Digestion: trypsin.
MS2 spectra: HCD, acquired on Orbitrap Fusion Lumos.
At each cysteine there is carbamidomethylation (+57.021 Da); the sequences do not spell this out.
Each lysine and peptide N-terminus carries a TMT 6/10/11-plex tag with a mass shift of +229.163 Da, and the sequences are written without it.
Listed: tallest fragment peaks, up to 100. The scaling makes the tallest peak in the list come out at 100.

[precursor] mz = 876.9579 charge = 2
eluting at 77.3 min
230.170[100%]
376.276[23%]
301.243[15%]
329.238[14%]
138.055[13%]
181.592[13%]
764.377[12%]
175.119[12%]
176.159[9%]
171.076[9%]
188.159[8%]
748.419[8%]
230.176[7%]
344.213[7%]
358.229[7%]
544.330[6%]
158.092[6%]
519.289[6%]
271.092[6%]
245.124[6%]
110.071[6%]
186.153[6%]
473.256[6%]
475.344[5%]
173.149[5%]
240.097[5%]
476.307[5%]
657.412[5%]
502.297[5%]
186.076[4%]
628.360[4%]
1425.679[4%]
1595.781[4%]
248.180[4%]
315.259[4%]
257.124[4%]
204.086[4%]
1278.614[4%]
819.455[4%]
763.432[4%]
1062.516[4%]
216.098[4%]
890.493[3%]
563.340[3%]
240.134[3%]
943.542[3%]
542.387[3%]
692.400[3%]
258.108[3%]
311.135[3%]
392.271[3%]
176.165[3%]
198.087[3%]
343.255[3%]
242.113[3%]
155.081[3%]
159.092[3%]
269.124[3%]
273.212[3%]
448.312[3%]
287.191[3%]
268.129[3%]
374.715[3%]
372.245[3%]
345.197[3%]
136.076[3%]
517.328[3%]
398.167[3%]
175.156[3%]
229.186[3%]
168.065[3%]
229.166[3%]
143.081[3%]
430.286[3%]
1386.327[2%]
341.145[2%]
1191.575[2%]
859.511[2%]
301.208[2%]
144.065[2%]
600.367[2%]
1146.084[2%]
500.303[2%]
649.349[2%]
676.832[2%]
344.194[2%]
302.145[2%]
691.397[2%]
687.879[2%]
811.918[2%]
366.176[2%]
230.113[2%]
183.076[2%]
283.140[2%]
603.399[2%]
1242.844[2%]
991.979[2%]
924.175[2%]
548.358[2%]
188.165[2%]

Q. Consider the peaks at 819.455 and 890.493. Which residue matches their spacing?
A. For a gap of 71.038, the match is alanine (A), with residue mass 71.037.

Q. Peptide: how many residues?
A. It has 15 residues.

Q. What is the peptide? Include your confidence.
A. {"VFSQGAASQEGTVSR": "confident"}

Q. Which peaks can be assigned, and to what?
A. 158.092 [y1-NH3], 175.119 [y1], 230.170 [whole tag], 245.124 [y2-NH3], 301.243 [a1], 329.238 [b1], 344.194 [y3-NH3], 448.312 [a2], 476.307 [b2], 519.289 [y5], 563.340 [b3], 691.397 [b4], 748.419 [b5], 819.455 [b6], 890.493 [b7], 1062.516 [y11]

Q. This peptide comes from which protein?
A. PDZ domain-containing protein 2 (A0A481CF67), residues 2651 to 2665 (shared; other genes: 35).

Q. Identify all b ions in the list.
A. b1, b2, b3, b4, b5, b6 and b7.

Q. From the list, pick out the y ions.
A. y1, y5 and y11.